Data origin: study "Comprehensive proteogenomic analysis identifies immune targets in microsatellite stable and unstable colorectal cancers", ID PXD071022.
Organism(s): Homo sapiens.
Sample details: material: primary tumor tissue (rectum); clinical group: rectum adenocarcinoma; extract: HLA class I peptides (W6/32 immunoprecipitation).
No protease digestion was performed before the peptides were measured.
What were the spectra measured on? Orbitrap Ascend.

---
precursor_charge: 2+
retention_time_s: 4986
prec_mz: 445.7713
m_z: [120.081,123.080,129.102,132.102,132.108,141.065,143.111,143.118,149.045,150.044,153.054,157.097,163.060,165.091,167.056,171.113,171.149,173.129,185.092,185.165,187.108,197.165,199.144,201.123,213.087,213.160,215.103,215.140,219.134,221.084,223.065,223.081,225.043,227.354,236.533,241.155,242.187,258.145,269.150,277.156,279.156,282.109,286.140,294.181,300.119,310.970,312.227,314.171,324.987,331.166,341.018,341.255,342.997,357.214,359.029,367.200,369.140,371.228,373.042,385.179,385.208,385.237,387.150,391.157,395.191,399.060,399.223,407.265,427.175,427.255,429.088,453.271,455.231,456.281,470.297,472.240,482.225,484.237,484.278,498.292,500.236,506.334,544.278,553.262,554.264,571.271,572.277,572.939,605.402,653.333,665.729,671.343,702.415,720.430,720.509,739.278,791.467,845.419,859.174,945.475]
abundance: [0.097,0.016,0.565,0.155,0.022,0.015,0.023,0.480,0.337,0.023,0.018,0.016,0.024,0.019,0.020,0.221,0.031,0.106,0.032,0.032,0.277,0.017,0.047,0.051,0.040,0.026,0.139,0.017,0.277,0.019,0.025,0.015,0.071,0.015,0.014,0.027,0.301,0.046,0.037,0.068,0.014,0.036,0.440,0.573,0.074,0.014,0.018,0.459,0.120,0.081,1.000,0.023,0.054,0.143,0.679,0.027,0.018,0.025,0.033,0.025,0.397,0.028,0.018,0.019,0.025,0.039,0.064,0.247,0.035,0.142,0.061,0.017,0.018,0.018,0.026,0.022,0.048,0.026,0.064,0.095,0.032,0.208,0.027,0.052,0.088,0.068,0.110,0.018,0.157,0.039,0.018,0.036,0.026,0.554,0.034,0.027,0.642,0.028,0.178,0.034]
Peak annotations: 294.181 (y2), 407.265 (y3), 506.334 (y4), 605.402 (y5), 720.430 (y6), 791.467 (y7), 171.113 (b2), 286.140 (b3), 385.208 (b4), 484.278 (b5), 277.156 (y2-NH3), 702.415 (y6-H2O), 367.200 (b4-H2O), 143.118 (a2), 258.145 (a3), 357.214 (a4), 456.281 (a5), 312.227 (internal VVI), 314.171 (internal DVV), 341.255 (internal VIK), 427.255 (internal DVVI), 120.081 (immonium F)
Sequences that fit:
#1 VADVVIKF (99%)
PTMs: none
Calculated monoisotopic mass: 889.5273 Da
Precursor mass error: +0.8 ppm
Share of listed intensity explained: 44%
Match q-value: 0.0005
Source protein: Dolichyl-diphosphooligosaccharide--protein glycosyltransferase subunit 2 (RPN2, P04844)
Organism: Homo sapiens
Observed mass: 889.528 Da